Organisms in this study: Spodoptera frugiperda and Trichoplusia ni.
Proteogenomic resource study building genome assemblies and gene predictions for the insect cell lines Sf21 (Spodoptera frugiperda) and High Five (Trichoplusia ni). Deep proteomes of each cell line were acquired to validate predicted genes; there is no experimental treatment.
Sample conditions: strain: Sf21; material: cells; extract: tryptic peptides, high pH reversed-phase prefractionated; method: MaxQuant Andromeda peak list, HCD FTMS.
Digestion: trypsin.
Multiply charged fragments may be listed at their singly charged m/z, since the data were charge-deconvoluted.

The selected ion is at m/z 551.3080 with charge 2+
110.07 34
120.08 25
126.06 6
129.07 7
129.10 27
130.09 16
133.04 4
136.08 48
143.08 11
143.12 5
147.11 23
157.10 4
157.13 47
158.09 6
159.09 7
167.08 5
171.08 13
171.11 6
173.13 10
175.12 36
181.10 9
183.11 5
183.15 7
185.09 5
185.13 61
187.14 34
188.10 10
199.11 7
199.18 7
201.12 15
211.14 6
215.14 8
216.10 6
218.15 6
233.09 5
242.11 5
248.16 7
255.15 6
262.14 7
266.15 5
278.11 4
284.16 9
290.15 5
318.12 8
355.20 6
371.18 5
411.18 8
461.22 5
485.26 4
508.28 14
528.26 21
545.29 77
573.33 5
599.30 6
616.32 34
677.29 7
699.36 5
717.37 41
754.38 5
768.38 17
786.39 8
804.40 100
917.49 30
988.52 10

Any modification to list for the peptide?
Yes, record carbamidomethylation on C9.

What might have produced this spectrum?
#1 LAISTAPLC[+57.0215]R (99%)

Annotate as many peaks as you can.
[(133.04, "imm(C(cam))"), (157.13, "a2"), (158.09, "y1-NH3"), (173.13, "int IS-CO"), (175.12, "y1"), (183.11, "int IS-H2O"), (183.15, "int PL-CO"), (185.13, "b2"), (201.12, "int IS"), (211.14, "int PL"), (318.12, "y2-NH3"), (371.18, "int PLC[+57.0215]"), (528.26, "y4-NH3"), (545.29, "y4"), (599.30, "y5-NH3"), (616.32, "y5"), (699.36, "y6-H2O"), (717.37, "y6"), (786.39, "y7-H2O"), (804.40, "y7"), (917.49, "y8"), (988.52, "y9")]

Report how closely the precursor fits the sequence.
The calculated m/z comes out at 551.3079, for an error of +0.2 ppm.

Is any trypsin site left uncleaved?
None.

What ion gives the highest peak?
The identity of the m/z 804.40 peak is y7: the last 7 residues (STAPLCR), charge 1+.